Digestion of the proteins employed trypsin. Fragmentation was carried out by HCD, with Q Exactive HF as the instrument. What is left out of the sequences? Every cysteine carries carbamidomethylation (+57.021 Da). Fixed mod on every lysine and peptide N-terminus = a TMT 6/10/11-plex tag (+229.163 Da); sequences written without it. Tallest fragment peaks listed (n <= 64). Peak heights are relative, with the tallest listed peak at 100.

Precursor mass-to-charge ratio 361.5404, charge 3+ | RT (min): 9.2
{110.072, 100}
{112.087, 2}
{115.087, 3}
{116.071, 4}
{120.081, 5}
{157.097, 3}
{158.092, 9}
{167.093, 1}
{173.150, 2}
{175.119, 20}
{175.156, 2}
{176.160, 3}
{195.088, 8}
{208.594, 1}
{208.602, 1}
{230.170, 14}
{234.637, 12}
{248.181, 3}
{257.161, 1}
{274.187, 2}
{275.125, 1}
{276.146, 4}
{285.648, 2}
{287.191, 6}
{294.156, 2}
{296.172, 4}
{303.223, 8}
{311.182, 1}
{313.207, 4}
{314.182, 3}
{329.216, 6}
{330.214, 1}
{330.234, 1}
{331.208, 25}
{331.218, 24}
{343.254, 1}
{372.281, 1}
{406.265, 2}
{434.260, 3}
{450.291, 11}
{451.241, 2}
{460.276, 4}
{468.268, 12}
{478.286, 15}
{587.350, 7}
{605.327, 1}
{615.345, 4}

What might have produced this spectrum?
TFHHGVR
Confidence: confident
Also possible: none in contention

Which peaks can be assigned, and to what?
110.07 = Imm-H | 112.09 = Imm-R-NH3 | 120.08 = Imm-F | 157.10 = internal GV | 158.09 = y1-NH3 | 167.09 = internal HG-CO | 175.12 = y1 | 195.09 = internal HG | 230.17 = tag ion | 234.64 = y4++ | 257.16 = y2-NH3 | 274.19 = y2 | 275.13 = internal HH | 294.16 = internal HGV | 303.22 = a1 | 314.18 = y3-NH3 | 331.21 = y3 | 331.22 = b1 | 450.29 = a2 | 451.24 = y4-NH3 | 460.28 = b2-H2O | 468.27 = y4 | 478.29 = b2 | 587.35 = a3 | 605.33 = y5 | 615.35 = b3

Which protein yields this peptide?
Nucleoporin Nup37 (NUP37, Q8NFH4), residues 68 to 74.

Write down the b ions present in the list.
b1, b2 and b3.

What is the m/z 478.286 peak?
The identity of the m/z 478.286 peak is b2: the first 2 residues (TF), charge 1+.

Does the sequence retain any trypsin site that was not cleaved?
No missed sites.